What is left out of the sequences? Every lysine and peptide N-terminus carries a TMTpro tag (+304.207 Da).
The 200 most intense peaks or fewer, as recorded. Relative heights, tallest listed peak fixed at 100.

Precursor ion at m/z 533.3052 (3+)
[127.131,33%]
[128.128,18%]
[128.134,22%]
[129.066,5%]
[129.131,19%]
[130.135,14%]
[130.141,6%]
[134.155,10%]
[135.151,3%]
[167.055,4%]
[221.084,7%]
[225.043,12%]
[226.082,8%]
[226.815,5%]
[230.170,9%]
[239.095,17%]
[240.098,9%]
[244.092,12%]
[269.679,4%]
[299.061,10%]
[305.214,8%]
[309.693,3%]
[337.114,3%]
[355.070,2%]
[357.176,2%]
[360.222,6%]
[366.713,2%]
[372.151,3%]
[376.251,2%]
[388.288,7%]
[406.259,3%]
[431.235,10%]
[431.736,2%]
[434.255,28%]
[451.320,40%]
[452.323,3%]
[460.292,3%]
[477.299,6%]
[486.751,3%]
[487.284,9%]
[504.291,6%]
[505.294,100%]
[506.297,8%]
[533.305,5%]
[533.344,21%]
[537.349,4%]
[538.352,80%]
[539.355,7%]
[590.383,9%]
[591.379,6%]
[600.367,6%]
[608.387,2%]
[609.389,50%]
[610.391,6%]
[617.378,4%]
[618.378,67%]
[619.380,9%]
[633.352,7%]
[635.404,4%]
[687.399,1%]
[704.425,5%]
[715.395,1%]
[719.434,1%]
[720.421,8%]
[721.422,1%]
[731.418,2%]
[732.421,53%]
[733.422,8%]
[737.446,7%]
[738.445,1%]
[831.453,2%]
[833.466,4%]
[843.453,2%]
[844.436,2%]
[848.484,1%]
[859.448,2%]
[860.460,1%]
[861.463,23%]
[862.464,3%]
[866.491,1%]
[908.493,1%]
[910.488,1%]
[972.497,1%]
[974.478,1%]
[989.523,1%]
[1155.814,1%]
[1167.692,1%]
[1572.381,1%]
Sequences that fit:
#1 EALNEQASK	confident, 99%
PTMs: only the fixed ones
Chemical formula: C56[13C]14H118N14[15N]4O23
Bonds covered: 8 of 8
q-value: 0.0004
Neutral mass: 1596.894 Da
Stretches of unproven order: none
Ions assigned: tag reporter (127.131); tag reporter (128.128); tag reporter (128.134); tag reporter (129.131); tag reporter (130.135); tag reporter (130.141); tag reporter (134.155); tag reporter (135.151); internal NE-18 (226.082); internal NE (244.092); y2^2+ (269.679); cleaved tag (305.214); internal LNE (357.176); y4-18^2+ (360.222); internal NEQ (372.151); a1 (406.259); b1 (434.255); y1 (451.320); y1 isotope (452.323); a2 (477.299); b2-18 (487.284); b2 (505.294); b2 isotope (506.297); precursor^3+ (533.305); y2 (538.352); y2 isotope (539.355); a3 (590.383); y3-18 (591.379); b3-18 (600.367); y3 (609.389); y3 isotope (610.391); b3 (618.378); b3 isotope (619.380); a4 (704.425); b4-17 (715.395); y4-18 (719.434); y4-17 (720.421); y4-17 isotope (721.422); b4 (732.421); b4 isotope (733.422); y4 (737.446); y4 isotope (738.445); a5 (833.466); b5-18 (843.453); b5-17 (844.436); y5-18 (848.484); b5 (861.463); b5 isotope (862.464); y5 (866.491); b6-17 (972.497); b6 (989.523)

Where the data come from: Peptides were produced with trypsin as the protease. Instrument: Orbitrap Fusion Lumos.